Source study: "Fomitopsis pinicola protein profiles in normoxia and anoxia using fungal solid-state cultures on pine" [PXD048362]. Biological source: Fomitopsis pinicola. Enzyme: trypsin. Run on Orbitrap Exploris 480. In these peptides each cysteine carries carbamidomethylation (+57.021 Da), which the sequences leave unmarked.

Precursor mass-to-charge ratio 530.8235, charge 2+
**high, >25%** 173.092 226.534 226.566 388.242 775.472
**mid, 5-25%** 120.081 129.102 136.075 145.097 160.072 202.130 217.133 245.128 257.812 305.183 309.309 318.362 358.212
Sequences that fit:
#1 TAIPFLIGTK (0.90)
Theoretical neutral mass: 1059.6328 Da
Bonds covered: 3 of 9
Precursor neutral mass: 1059.632 Da
Peak assignments: y3 = 305.183, y7 = 775.472, y7++ = 388.242, b2 = 173.092, y1-H2O = 129.102, a2 = 145.097, int. PF-CO = 217.133, int. PF = 245.128, int. IPF = 358.212, imm(F) = 120.081